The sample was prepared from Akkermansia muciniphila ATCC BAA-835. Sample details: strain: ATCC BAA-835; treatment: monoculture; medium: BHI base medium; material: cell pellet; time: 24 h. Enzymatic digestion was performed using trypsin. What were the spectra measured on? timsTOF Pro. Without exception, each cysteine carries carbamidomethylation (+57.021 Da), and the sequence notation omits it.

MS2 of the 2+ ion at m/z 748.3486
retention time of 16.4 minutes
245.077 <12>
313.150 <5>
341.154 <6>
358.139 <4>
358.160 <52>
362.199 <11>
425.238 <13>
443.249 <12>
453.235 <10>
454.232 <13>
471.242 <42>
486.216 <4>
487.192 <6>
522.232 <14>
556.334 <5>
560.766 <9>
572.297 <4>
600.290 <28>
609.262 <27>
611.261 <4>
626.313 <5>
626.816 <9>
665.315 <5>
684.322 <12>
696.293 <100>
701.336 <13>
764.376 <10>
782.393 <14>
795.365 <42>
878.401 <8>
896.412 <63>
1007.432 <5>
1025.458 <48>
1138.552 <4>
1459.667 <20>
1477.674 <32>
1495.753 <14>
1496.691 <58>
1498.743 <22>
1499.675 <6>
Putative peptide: EDLLETVSSCGTGK
Reliability: near certain
Lower-ranked matches: -
Error: -3.0 ppm | Matched intensity: 67% | Bonds covered: 9 of 13 | Protein match: C_GCAxxG_C_C family protein (Amuc_0881, B2UQH9) | Position in protein: 50-63 | Taxon: Akkermansia muciniphila | Residues whose order the peaks leave open: E1-D2, G11-K14
Peak labels:
245.077 <12> <b2>
313.150 <5> <none>
341.154 <6> <none>
358.139 <4> <none>
358.160 <52> <b3>
362.199 <11> <y4>
425.238 <13> <none>
443.249 <12> <a4>
453.235 <10> <b4-18>
454.232 <13> <none>
471.242 <42> <b4>
486.216 <4> <none>
487.192 <6> <none>
522.232 <14> <y5>
556.334 <5> <none>
560.766 <9> <y11-18^2+>
572.297 <4> <none>
600.290 <28> <b5>
609.262 <27> <y6>
611.261 <4> <none>
626.313 <5> <y12^2+>
626.816 <9> <none>
665.315 <5> <none>
684.322 <12> <none>
696.293 <100> <y7>
701.336 <13> <b6>
764.376 <10> <none>
782.393 <14> <b7-18>
795.365 <42> <y8>
878.401 <8> <y9-18>
896.412 <63> <y9>
1007.432 <5> <y10-18>
1025.458 <48> <y10>
1138.552 <4> <y11>
1459.667 <20> <none>
1477.674 <32> <none>
1495.753 <14> <none>
1496.691 <58> <none>
1498.743 <22> <none>
1499.675 <6> <none>